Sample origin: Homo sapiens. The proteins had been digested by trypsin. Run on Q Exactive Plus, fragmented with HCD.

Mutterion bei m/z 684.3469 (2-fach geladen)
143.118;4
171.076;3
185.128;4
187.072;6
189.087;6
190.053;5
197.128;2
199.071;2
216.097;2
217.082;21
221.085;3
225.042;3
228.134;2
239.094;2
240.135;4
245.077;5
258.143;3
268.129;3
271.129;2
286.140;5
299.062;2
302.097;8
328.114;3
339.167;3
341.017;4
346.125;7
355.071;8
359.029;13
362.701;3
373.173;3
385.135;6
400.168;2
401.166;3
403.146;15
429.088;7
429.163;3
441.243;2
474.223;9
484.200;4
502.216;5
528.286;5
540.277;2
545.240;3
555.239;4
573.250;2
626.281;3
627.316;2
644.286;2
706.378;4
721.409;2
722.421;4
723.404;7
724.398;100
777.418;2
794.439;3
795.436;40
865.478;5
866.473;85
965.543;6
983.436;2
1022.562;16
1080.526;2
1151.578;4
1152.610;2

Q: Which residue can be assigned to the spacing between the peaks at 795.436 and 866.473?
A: The spacing comes out at 71.037. That corresponds to alanine (A), residue mass 71.037.

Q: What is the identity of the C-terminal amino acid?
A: R (arginine).

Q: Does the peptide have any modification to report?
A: Yes. Mods: a heavy SILAC label on R15.

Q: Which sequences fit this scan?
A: TDEGVAAPVSGGAAR[+10.0083]
ID confidence: 0.99
Lower-ranked matches: none found

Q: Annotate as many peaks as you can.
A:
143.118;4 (?)
171.076;3 (?)
185.128;4 (y1)
187.072;6 (int EG)
189.087;6 (a2)
190.053;5 (?)
197.128;2 (int PV)
199.071;2 (b2-H2O)
216.097;2 (?)
217.082;21 (b2)
221.085;3 (?)
225.042;3 (?)
228.134;2 (int GVA)
239.094;2 (?)
240.135;4 (int AAP)
245.077;5 (int DE)
258.143;3 (?)
268.129;3 (int EGV-H2O)
271.129;2 (?)
286.140;5 (int EGV)
299.062;2 (?)
302.097;8 (int DEG)
328.114;3 (b3-H2O)
339.167;3 (?)
341.017;4 (?)
346.125;7 (b3)
355.071;8 (?)
359.029;13 (?)
362.701;3 (y8++)
373.173;3 (?)
385.135;6 (b4-H2O)
400.168;2 (?)
401.166;3 (int DEGV)
403.146;15 (b4)
429.088;7 (?)
429.163;3 (?)
441.243;2 (y5)
474.223;9 (a5)
484.200;4 (b5-H2O)
502.216;5 (b5)
528.286;5 (?)
540.277;2 (?)
545.240;3 (?)
555.239;4 (b6-H2O)
573.250;2 (b6)
626.281;3 (b7-H2O)
627.316;2 (?)
644.286;2 (b7)
706.378;4 (y8-H2O)
721.409;2 (?)
722.421;4 (?)
723.404;7 (?)
724.398;100 (y8)
777.418;2 (y9-H2O)
794.439;3 (?)
795.436;40 (y9)
865.478;5 (?)
866.473;85 (y10)
965.543;6 (y11)
983.436;2 (?)
1022.562;16 (y12)
1080.526;2 (?)
1151.578;4 (?)
1152.610;2 (?)

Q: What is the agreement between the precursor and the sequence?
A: The calculated m/z is 684.3431, so the error is +5.6 ppm.

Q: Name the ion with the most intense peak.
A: The peak at m/z 724.398 is assigned to y8, which represents the last 8 residues (PVSGGAAR), charge 1+.